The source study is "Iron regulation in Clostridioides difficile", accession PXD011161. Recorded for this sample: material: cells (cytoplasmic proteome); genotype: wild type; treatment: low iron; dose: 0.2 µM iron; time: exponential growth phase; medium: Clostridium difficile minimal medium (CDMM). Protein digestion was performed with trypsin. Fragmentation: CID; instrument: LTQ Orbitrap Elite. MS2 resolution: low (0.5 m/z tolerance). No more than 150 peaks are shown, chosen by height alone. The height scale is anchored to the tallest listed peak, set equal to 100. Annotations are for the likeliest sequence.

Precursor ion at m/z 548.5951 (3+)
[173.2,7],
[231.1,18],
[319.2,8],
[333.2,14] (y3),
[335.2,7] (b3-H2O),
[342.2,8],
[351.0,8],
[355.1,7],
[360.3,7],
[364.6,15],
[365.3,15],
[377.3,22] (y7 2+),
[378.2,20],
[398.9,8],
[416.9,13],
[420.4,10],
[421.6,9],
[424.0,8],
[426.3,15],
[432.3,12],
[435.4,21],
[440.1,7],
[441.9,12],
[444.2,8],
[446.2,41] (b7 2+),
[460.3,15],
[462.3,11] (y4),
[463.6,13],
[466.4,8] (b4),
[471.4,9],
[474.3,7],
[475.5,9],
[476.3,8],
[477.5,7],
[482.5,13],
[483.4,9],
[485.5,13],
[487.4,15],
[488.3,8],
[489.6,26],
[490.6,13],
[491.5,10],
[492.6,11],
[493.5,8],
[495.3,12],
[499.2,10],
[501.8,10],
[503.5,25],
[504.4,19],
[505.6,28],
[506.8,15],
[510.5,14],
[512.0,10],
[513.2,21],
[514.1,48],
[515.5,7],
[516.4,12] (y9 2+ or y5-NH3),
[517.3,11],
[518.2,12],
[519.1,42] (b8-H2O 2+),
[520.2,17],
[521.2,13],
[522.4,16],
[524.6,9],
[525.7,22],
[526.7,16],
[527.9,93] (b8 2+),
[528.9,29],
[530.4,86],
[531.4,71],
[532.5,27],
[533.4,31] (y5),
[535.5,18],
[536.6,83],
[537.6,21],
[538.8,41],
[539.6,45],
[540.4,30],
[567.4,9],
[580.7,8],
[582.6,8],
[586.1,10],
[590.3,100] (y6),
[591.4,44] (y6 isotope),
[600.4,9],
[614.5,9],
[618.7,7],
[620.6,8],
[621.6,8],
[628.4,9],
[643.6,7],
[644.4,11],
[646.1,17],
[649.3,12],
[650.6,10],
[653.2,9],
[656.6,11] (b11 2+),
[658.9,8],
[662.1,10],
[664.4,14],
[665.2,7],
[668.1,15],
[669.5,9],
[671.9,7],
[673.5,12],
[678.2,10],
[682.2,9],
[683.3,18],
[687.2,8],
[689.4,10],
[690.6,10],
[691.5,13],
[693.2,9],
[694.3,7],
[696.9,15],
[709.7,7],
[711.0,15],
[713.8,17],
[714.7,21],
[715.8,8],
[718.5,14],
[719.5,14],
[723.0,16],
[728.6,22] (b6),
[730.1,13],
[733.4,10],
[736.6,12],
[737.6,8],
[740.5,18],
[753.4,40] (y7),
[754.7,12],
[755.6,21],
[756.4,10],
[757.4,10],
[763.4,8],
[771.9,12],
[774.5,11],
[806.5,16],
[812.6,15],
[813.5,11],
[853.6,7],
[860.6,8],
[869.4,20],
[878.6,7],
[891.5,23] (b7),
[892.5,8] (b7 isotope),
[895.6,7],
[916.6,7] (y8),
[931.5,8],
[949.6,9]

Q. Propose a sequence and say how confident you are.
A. KHSLFDYYGAEDAK - 0.99

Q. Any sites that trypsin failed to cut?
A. No cut occurred after K1, so the count is 1.

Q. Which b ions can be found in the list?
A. b4, b6, b7, b8 and b11.

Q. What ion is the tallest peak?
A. The signal at m/z 590.3 is annotated y6: the last 6 residues (GAEDAK), charge 1+.